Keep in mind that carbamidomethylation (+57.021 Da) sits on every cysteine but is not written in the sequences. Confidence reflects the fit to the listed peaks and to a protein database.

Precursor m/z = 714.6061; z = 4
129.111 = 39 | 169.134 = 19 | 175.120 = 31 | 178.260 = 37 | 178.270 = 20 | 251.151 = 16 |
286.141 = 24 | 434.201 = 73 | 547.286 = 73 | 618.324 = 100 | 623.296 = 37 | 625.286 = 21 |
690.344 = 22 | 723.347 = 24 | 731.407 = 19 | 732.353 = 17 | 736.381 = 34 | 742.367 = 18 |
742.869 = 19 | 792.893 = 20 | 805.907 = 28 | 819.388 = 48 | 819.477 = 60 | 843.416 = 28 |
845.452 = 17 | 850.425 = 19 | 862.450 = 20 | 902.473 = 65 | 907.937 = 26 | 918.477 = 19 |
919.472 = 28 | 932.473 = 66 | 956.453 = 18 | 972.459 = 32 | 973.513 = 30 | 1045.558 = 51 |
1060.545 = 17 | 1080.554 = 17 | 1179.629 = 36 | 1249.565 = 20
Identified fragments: 175.120 -> y1 +R, 434.201 -> y4 +GSD, 547.286 -> y5 +I, 618.324 -> y6 +A, 731.407 -> y7 +L, 845.452 -> y8 +N, 902.473 -> y9 +G, 973.513 -> y10 +A, 1060.545 -> y11 +S, 623.296 -> b5, 736.381 -> b6 +L, 850.425 -> b7 +N, 1249.565 -> b12-H2O, 625.286 -> b12-H2O++, 732.353 -> b14-H2O++
Leading candidate: HALWDLNSDSGAITLNSSAGNLAIGSDR - 90%
Theoretical neutral mass: 2854.3846 Da | Error: +3.8 ppm | Protein's organism: Rhizobium etli | Measured neutral mass: 2854.395 Da

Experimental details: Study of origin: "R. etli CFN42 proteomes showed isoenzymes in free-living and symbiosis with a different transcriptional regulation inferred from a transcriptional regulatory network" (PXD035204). Origin (species): Rhizobium etli CFN 42. Sample details: strain: CFN42; material: bacteroids from root nodules; setting: symbiosis with Phaseolus vulgaris; time: 18 days post-inoculation. Enzyme: trypsin. Instrument and fragmentation method: LTQ, HCD.